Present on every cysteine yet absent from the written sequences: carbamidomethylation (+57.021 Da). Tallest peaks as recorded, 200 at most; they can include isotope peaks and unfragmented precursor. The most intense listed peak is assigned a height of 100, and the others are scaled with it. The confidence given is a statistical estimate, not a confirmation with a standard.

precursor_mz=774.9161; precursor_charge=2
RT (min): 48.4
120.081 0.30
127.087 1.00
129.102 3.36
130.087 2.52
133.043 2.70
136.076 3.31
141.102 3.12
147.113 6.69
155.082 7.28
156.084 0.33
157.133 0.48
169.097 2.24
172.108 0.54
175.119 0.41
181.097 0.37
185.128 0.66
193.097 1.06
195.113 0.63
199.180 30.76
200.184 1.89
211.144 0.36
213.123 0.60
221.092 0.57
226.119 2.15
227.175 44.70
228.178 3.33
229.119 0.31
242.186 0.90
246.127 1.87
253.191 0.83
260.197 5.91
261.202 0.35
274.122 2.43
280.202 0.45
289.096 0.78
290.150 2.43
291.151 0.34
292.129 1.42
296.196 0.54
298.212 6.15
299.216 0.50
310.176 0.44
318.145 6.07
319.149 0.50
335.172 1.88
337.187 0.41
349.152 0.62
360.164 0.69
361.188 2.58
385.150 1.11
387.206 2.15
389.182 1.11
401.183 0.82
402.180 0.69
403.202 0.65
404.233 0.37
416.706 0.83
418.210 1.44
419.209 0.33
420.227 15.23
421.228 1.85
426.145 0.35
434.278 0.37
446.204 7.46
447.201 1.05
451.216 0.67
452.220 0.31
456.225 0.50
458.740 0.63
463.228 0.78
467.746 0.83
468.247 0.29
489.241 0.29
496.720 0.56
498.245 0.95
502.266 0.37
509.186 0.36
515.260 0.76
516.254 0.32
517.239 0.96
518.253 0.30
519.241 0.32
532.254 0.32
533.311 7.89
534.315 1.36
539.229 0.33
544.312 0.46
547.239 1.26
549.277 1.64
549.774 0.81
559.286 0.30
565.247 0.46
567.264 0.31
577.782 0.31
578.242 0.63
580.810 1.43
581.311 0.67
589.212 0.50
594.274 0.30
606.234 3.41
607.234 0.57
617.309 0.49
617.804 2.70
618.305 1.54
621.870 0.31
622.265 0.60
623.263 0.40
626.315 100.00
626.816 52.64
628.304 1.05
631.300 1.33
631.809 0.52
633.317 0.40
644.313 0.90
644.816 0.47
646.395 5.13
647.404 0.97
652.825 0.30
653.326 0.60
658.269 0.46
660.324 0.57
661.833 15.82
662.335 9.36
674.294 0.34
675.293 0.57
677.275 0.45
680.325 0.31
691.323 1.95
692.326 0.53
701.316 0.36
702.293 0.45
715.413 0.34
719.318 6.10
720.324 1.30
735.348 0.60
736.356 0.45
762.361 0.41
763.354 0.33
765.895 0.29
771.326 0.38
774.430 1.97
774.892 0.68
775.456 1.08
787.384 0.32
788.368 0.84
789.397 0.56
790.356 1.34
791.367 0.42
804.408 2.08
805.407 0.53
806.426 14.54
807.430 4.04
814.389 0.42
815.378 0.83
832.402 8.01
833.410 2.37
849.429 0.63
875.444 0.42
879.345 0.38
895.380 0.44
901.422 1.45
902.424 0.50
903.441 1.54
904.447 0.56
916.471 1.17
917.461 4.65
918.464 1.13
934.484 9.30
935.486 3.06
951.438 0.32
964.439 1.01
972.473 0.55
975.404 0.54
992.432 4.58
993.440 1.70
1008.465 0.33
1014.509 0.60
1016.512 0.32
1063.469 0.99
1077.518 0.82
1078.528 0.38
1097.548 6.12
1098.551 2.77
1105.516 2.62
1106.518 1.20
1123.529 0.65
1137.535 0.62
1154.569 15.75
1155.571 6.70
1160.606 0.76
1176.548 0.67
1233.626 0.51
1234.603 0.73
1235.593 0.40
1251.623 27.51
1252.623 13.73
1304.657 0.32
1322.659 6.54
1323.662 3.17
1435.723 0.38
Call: LLAPGYQCLLCLK
ID confidence: 0.99
Other contenders: n/a
Modifications: only the fixed ones
Calculated mass: 1547.8204 Da
Precursor mass error: -1.8 ppm
Observed mass: 1547.818 Da
Residues the ladder does not order: none
Peaks accounted for:
626.315,y10++
626.816,y10++ iso1
227.175,b2+
199.180,a2+
1251.623,y10+
661.833,y11++
1154.569,y9+
420.227,y3+
806.426,y6+
1252.623,y10+ iso1
662.335,y11++ iso1
934.484,y7+
533.311,y4+
446.204,internal PGYQ
155.082,internal PG
1155.571,y9+ iso1
147.113,y1+
1322.659,y11+
298.212,b3+
1097.548,y8+
719.318,internal PGYQCL
318.145,internal PGY
260.197,y2+
646.395,y5+
917.461,y7-NH3+
807.430,y6+ iso1
606.234,internal PGYQC
129.102,y1-H2O+
228.178,b2+ iso1
136.076,imm(Y)
1323.662,y11+ iso1
141.102,internal AP-CO
935.486,y7+ iso1
1098.551,y8+ iso1
617.804,y10-NH3++
133.043,imm(C(cam))
130.087,y1-NH3+
274.122,internal CL
169.097,internal AP
226.119,internal APG
387.206,internal CLL
200.184,a2+ iso1
246.127,internal CL-CO
421.228,y3+ iso1
549.277,y8++
618.305,y10-NH3++ iso1
903.441,b8+
292.129,internal YQ
534.315,y4+ iso1
720.324,internal PGYQCL iso1
547.239,internal CLLC
918.464,y7-NH3+ iso1
389.182,internal APGY
193.097,internal GY-CO
127.087,internal PG-CO
647.404,y5+ iso1
242.186,y2-H2O+
467.746,y7++
549.774,y8++ iso1
289.096,internal QC
1234.603,y10-NH3+
402.180,internal QCL
185.128,internal LA
403.202,y3-NH3+
349.152,internal GYQ
1137.535,y9-NH3+
653.326,y11-NH3++
607.234,internal PGYQC iso1
221.092,internal GY
789.397,y6-NH3+
904.447,b8+ iso1
319.149,internal PGY iso1
299.216,b3+ iso1
157.133,internal LA-CO
565.247,internal YQCL
280.202,b3-H2O+
875.444,a8+
434.278,b5-H2O+
261.202,y2+ iso1
156.084,internal PG iso1
468.247,y7++ iso1

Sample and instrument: The sample: run type: standard. Fragment ions were generated by HCD. The sample consists of synthetic peptides.